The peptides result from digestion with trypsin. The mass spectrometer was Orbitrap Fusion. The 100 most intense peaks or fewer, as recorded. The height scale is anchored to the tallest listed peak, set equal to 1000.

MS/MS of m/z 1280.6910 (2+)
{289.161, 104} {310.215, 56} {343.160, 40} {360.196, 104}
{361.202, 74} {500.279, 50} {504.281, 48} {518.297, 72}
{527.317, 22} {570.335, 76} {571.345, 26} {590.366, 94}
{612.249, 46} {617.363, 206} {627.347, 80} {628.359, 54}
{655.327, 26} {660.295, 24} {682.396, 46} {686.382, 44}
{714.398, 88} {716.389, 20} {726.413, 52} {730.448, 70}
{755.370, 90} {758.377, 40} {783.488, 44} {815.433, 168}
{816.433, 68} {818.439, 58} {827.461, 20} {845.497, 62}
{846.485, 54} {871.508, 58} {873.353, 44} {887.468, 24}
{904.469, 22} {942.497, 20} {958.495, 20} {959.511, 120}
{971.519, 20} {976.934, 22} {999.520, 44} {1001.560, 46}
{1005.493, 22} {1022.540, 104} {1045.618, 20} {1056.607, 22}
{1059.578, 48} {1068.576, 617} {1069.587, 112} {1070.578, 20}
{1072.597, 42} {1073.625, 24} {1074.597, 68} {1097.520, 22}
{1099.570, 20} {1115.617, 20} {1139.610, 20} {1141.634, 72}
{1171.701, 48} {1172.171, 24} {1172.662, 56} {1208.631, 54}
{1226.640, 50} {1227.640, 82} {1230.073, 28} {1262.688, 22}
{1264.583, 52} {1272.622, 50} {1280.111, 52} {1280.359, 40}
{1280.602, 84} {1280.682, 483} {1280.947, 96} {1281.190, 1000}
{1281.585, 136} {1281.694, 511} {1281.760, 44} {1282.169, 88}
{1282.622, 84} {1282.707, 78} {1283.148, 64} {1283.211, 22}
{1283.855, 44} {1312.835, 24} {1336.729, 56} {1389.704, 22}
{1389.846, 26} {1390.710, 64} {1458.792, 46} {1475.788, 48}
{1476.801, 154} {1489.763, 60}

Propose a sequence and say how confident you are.
GYIAIVLDNIVYSAPGVTSGPIAGGR, firm

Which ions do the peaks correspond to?
- 1281.190: precursor²⁺+i
- 1068.576: y12
- 1281.694: precursor²⁺+2i
- 1280.682: precursor²⁺
- 617.363: b6
- 815.433: y9
- 959.511: b9
- 1069.587: y12+i
- 289.161: y3
- 360.196: y4
- 627.347: y7
- 570.335: y6
- 518.297: b5
- 730.448: b7
- 816.433: y9+i
- 1208.631: y14-H2O
- 500.279: b5-H2O
- 1226.640: y14
- 1475.788: b14-NH3
- 1072.597: b10
- 343.160: int LDN
- 1389.704: y15
- 827.461: b8-H2O
- 942.497: b9-NH3
- 971.519: y11
- 1139.610: y13

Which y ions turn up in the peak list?
y3, y4, y6, y7, y9, y11, y12, y13, y14 and y15.

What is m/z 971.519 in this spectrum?
m/z 971.519 corresponds to y11, i.e. the last 11 residues (GVTSGPIAGGR), charge 1+.